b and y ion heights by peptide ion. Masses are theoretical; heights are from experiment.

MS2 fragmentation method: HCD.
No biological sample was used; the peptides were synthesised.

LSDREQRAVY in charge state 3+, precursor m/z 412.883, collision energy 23
182.081 40 y1
201.123 40 b2
461.249 20 y7^2
478.749 20 b8^2
518.762 190 y8^2
528.283 130 b9^2
562.278 999 y9^2

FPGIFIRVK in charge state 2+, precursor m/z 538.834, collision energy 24
147.113 30 y1
245.128 120 b2
246.181 10 y2
302.150 80 b3
402.282 40 y3
415.234 150 b4
416.774 120 y7^2
465.300 999 y8^2
515.366 70 y4
562.302 30 b5
662.435 390 y5
675.386 10 b6
775.519 40 y6
831.488 20 b7
832.540 380 y7
929.593 50 y8
930.556 40 b8

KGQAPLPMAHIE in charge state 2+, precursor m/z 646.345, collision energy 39
148.060 316 y1
186.124 122 b2
261.145 194 y2
314.182 184 b3
346.708 163 b7^2
349.171 31 y6^2
385.219 326 b4
398.203 632 y3
469.241 234 y4
482.272 133 b5
516.276 92 b10^2
595.356 540 b6
600.281 41 y5
697.334 663 y6
810.418 61 y7
823.449 285 b8
894.487 999 b9
907.471 163 y8
978.508 92 y9
1031.546 102 b10
1163.588 82 y11

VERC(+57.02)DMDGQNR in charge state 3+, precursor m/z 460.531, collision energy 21
175.119 20 y1
209.114 10 y3^2
229.118 120 b2
237.625 60 y4^2
273.129 10 b4^2
289.162 130 y2
295.138 90 y5^2
330.642 350 b5^2
360.658 50 y6^2
385.219 20 b3
396.162 190 b6^2
417.220 120 y3
453.676 639 b7^2
474.242 739 y4
482.187 50 b8^2
498.187 10 y8^2
545.250 20 b4
546.216 20 b9^2
576.238 410 y9^2
589.269 999 y5
640.759 559 y10^2
660.277 360 b5
720.309 90 y6
791.317 120 b6
835.336 10 y7
906.344 60 b7
963.366 10 b8

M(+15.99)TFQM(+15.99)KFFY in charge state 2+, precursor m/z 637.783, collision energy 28
182.081 999 y1
249.090 539 b2
329.150 649 y2
396.159 160 b3
400.177 110 b6^2
473.712 350 b7^2
513.741 100 y7^2
547.246 170 b8^2
604.313 200 y4
671.253 150 b5
751.348 170 y5
799.348 290 b6
879.407 160 y6
946.416 759 b7
1026.475 280 y7
1093.484 260 b8

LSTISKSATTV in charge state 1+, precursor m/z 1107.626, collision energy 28
302.171 260 b3
415.255 250 b4
502.287 290 b5
606.346 410 y6
630.382 400 b6
693.378 719 y7
717.414 699 b7
788.451 999 b8
889.499 939 b9
907.509 180 y9
990.547 719 b10

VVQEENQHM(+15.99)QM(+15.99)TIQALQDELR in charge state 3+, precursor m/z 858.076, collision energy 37
175.119 470 y1
199.144 450 b2
288.203 480 y2
327.203 230 b3
417.246 619 y3
456.245 60 b4
532.273 300 y4
660.331 490 y5
693.792 40 b11^2
773.415 619 y6
844.452 879 y7
873.419 60 y14^2
972.511 999 y8
1085.595 390 y9
1186.643 310 y10
1199.554 30 b20^2
1239.542 30 b10
1333.678 40 y11
1461.737 30 y12

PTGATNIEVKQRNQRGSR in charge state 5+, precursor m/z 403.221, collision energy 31
175.119 50 y1
199.108 50 b2
256.129 90 b3
302.170 10 y5^2
319.172 30 y3
327.166 160 b4
334.516 20 y8^3
359.191 20 y6^2
377.215 90 y9^3
410.238 440 y10^3
428.214 60 b5
432.574 20 b12^3
437.242 10 y7^2
453.252 999 y11^3
490.946 300 y12^3
528.961 140 y13^3
542.257 90 b6
562.643 90 y14^3
565.318 20 y9^2
586.322 50 y15^3
605.330 60 y16^3
614.853 20 y10^2
679.374 30 y11^2